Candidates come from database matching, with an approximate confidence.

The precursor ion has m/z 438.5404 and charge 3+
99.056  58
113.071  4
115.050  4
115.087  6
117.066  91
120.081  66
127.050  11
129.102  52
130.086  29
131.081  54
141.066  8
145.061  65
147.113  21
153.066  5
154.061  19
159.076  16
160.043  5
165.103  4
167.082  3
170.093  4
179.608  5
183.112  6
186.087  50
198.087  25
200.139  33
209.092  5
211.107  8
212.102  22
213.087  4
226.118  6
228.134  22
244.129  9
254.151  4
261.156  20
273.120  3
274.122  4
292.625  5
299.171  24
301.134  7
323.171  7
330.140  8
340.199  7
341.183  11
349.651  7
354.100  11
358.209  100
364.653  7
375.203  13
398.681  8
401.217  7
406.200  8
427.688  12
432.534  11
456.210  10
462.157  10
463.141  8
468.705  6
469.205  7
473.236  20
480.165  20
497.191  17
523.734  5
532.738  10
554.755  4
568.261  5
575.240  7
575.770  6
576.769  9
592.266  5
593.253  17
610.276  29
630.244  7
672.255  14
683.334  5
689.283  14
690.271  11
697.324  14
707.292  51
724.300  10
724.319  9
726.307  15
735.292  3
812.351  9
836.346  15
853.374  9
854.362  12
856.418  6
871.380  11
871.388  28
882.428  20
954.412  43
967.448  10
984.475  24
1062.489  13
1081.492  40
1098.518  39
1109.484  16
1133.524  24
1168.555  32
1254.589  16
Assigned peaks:
ion	m/z
a2	117.066
Imm-F	120.081
b2-H2O	127.050
y1-H2O	129.102
y1-NH3	130.086
y2^2+	131.081
internal SA-H2O	141.066
b2	145.061
y1	147.113
internal SA	159.076
y3^2+	179.608
internal AN	186.087
b3-H2O	198.087
internal NI-CO	200.139
internal PN	212.102
internal NI	228.134
y2-NH3	244.129
y2	261.156
internal SAN	273.120
internal ANI	299.171
b4	330.140
y3-H2O	340.199
y3-NH3	341.183
y3	358.209
internal NIF	375.203
y7-NH3^2+	427.688
precursor-H2O^3+	432.534
y4-NH3	480.165
y4	497.191
y10-NH3^2+	576.769
y5-H2O	592.266
y5-NH3	593.253
y5	610.276
y6-NH3	707.292
y6	724.319
y7-H2O	853.374
y7-NH3	854.362
y7	871.388
y8-NH3	967.448
y8	984.475
y9-NH3	1081.492
y9	1098.518
Match: GSANIFNLDPNK, carrying an aluminium ion in place of three protons (+23.958 Da) at an undetermined site (90%)
Neutral mass: 1312.599 Da

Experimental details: The sample material stems from Flavobacterium johnsoniae. Sample conditions: strain: CJ1827 (streptomycin-resistant derivative of ATCC 17061); material: cell lysate; medium: Casitone Yeast Extract (CYE); extract: anti-GFP co-immunoprecipitation after DSSO cross-linking. The proteins had been digested by trypsin. Acquired on Q Exactive Plus. Charge deconvolution was applied to those fragments whose charge was readable.